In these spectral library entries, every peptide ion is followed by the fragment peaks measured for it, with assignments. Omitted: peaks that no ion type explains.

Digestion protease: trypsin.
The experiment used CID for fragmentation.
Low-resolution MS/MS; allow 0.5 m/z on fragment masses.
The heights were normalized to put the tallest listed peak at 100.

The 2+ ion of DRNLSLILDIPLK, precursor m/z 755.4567
260.22 2 y2
339.31 2 y3-H2O
357.34 26 y3
452.33 2 y4-H2O
470.33 46 y4
569.26 3 b5-NH3
585.36 5 y5
671.36 4 a6
784.48 3 a7
811.56 3 y7
812.44 9 b7
813.43 4 b7+i
924.58 2 y8
925.56 21 b8
926.52 6 b8+i
1022.56 3 b9-H2O
1023.50 3 b9-NH3
1040.56 100 b9
1041.68 32 b9+i
1136.68 2 b10-NH3
1137.52 2 b10-NH3+i
1153.65 47 b10
1154.61 16 b10+i
1238.79 2 y11
1363.77 7 b12
1364.72 3 b12+i
Certainty: 99%

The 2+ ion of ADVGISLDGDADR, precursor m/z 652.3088
361.24 13 y3
428.32 10 a5
438.34 3 b5-H2O
456.30 20 b5
476.28 4 y4
525.28 10 b6-H2O
559.38 21 y11^2
761.41 19 y7
762.38 3 y7+i
771.51 9 b8
772.57 2 b8+i
800.47 24 a9
830.42 5 y8-H2O
848.43 100 y8
849.42 12 y8+i
961.46 7 y9
1014.51 2 b11
1018.55 17 y10
1019.49 3 y10+i
Certainty: 99%